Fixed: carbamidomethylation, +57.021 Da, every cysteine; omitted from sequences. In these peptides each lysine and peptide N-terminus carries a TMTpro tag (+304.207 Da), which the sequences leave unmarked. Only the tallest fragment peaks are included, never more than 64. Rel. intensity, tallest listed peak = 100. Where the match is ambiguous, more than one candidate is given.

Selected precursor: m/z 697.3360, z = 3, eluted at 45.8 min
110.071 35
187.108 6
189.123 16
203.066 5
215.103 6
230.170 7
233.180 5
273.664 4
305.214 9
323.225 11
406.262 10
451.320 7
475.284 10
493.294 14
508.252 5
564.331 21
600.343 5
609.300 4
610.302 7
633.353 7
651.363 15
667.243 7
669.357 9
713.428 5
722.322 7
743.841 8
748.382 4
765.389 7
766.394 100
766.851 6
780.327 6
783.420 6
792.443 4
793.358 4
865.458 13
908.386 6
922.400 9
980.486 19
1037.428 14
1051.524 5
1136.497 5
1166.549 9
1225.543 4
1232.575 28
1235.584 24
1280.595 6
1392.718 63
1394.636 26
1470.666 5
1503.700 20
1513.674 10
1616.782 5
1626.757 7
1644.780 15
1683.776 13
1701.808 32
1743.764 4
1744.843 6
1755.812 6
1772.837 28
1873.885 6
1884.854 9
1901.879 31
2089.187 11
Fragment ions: y2 +VA 189.123; y12 1225.543; b1 +T 406.262; b2 +S 493.294; b3 +A 564.331; b4 +S 651.363; b5 +D 766.394; b6 +V 865.458; b7 +D 980.486; b8 +A 1051.524; b9 +D 1166.549; b10 +N 1280.595; b11 +N 1394.636; b13 +HL 1644.780; b14 +G 1701.808; b15 +A 1772.837; b16 +E 1901.879; b2-H2O 475.284; b4-H2O 633.353; b5-H2O 748.382; b12-H2O 1513.674; b13-H2O 1626.757; b14-H2O 1683.776; b15-NH3 1755.812; b16-NH3 1884.854; a13 1616.782; a15 1744.843; a16 1873.885; int(DV-CO) 187.108; int(SD) 203.066; int(DV) 215.103; Imm-H 110.071; tag ion 305.214
Sequence: TSASDVDADNNHLGAEVA [near certain, 99%]
Intensity explained: 62% | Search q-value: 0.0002 | Source protein: Semaphorin-4A (Sema4a, A6J676) | Position in protein: 745-762 | Organism: Rattus norvegicus | Measured neutral mass: 2088.986 Da | Order taken from the database: H12-L13, V17-A18

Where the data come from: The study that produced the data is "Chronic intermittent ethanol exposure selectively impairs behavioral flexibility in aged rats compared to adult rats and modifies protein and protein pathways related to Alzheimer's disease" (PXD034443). Sample: Rattus norvegicus. Sample details: material: hippocampus; time: aged (70 weeks old at start); tmt mix: ethanol gavage and water gavage rats; fraction: 1. The protease here was trypsin. Instrument: Q Exactive HF.